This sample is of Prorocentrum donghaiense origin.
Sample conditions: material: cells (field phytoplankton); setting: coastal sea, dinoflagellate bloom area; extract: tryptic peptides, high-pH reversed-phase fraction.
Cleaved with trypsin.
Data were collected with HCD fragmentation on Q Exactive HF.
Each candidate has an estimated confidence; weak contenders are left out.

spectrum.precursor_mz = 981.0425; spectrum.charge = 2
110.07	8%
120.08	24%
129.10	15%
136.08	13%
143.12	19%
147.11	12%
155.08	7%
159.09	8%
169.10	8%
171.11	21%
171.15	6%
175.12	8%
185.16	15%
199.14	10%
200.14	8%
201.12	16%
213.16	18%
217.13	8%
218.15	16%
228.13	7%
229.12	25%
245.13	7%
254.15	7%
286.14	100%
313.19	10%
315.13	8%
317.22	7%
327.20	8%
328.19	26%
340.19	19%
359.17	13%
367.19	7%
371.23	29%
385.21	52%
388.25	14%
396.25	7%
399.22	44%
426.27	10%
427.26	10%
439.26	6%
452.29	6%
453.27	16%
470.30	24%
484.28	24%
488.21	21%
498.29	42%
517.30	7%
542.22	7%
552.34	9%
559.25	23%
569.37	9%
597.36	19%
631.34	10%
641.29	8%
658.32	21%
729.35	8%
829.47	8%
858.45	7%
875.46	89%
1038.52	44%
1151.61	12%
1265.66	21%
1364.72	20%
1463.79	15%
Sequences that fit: {"GIDLVVVNLYPFNEAVAK": 0.99}
Molecular formula: C92H145N21O26 | Precursor error: +1.8 ppm | Share of listed intensity explained: 80% | Protein match: MGS-like domain-containing protein (PCOR1329_LOCUS47688, A0ABN9UFV4) | Neutral mass: 1960.070 Da
Annotated peaks: 120.08 [imm F], 129.10 [y1-H2O], 136.08 [imm Y], 143.12 [a2], 147.11 [y1], 171.11 [b2], 171.15 [int. VV-CO], 185.16 [int. LV-CO], 199.14 [int. VV], 200.14 [y2-H2O], 201.12 [y2-NH3], 213.16 [int. LV], 217.13 [int. PF-CO], 218.15 [y2], 228.13 [int. NL], 229.12 [int. ID], 245.13 [int. PF], 286.14 [b3], 313.19 [int. VVN], 315.13 [int. NEA], 317.22 [y3], 327.20 [int. VNL], 328.19 [int. DLV], 359.17 [int. PFN], 371.23 [y4-NH3], 388.25 [y4], 399.22 [b4], 426.27 [int. VVNL], 427.26 [int. DLVV], 470.30 [a5], 488.21 [int. PFNE], 498.29 [b5], 517.30 [y5], 559.25 [int. PFNEA], 569.37 [a6], 597.36 [b6], 631.34 [y6], 658.32 [int. PFNEAV], 829.47 [y15-H2O(2+)], 875.46 [y8], 1038.52 [y9], 1151.61 [y10], 1265.66 [y11], 1364.72 [y12], 1463.79 [y13]